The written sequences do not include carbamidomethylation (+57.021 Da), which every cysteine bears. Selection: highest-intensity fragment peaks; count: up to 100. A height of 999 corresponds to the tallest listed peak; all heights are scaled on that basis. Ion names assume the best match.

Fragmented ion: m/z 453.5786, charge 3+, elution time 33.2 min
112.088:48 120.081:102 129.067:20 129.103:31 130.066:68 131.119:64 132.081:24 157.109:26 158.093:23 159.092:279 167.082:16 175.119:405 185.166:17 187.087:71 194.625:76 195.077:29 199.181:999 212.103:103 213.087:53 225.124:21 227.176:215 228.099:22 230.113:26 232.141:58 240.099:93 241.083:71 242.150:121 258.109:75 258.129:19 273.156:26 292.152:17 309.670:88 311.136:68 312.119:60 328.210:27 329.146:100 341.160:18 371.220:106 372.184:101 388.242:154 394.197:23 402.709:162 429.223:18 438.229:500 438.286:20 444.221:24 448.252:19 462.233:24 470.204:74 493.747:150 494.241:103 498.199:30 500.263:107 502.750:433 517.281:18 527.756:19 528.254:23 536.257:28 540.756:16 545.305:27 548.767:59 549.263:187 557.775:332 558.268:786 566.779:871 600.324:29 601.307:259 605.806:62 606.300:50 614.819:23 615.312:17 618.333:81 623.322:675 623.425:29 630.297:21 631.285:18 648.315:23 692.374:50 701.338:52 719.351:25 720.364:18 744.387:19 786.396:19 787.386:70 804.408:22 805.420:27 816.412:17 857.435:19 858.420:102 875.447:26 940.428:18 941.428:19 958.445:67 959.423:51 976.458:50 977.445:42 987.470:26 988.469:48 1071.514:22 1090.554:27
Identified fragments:
175.119 → y1
388.242 → y3
194.625 → y3++
517.281 → y4
618.333 → y5
309.670 → y5++
804.408 → y6
402.709 → y6++
875.447 → y7
438.229 → y7++
502.750 → y8++
566.779 → y9++
623.322 → y10++
227.176 → b2
157.109 → y1-H2O
158.093 → y1-NH3
371.220 → y3-NH3
500.263 → y4-NH3
600.324 → y5-H2O
601.307 → y5-NH3
786.396 → y6-H2O
787.386 → y6-NH3
394.197 → y6-NH3++
857.435 → y7-H2O
858.420 → y7-NH3
429.223 → y7-H2O++
987.470 → y8-NH3
493.747 → y8-H2O++
494.241 → y8-NH3++
557.775 → y9-H2O++
558.268 → y9-NH3++
199.181 → a2
230.113 → int. QE-CO
240.099 → int. QE-H2O
242.150 → int. LQ
258.109 → int. QE
311.136 → int. QEA-H2O
329.146 → int. QEA
444.221 → int. TEGR
112.088 → immonium R-NH3
159.092 → immonium W
Plausible peptides:
  ILQEAWTEGRR (confidence 99%)
PTMs: none; Elemental formula: C59H95N19O18; Calculated monoisotopic mass: 1357.7102 Da; Precursor error: +2.7 ppm; Bonds covered: 9 of 10; From protein: Translation initiation factor eIF2B subunit delta (EIF2B4, Q9UI10); Taxon: Homo sapiens; Order not fixed by the main ion series: G9-R10

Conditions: The sample material stems from Homo sapiens. The digesting enzyme was trypsin. The fragmentation method was HCD.